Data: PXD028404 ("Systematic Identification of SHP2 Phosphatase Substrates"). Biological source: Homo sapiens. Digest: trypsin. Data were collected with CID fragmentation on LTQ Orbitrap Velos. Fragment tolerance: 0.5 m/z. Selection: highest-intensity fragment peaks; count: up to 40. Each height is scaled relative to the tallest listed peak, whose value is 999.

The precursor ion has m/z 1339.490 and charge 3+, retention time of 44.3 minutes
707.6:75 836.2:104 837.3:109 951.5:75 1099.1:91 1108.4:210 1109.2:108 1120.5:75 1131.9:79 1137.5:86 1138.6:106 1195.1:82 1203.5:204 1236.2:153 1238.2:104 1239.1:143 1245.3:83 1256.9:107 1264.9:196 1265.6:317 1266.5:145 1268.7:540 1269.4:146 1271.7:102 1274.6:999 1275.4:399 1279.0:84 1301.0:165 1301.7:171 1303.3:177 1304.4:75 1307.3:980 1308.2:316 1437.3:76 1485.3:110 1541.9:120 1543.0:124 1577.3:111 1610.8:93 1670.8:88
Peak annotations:
| m/z | ion |
|---|---|
| 707.6 | y6 |
| 836.2 | y7 |
| 951.5 | y8 |
| 1120.5 | y10-17 |
| 1137.5 | y10 |
| 1195.1 | b31^3+ |
| 1238.2 | b22^2+ |
| 1265.6 | y11 |
| 1266.5 | y11 M+1 |
| 1303.3 | b23^2+ |
| 1307.3 | precursor-98^3+ |
| 1437.3 | y26-98^2+ |
| 1670.8 | y14 |
Candidate sequences:
#1 VDS(ph)EGDFSENDDAAGDFRS(ph)GDEEFKGEDELC(cam)DSGR (60%)
#2 VDSEGDFS(ph)ENDDAAGDFRS(ph)GDEEFKGEDELC(cam)DSGR (15%)
#3 VDS(ph)EGDFS(ph)ENDDAAGDFRSGDEEFKGEDELC(cam)DSGR (10%)
The site of the modification is ambiguous.
From protein: A-kinase anchor protein 8 (AKAP8, O43823)
Observed mass: 4015.448 Da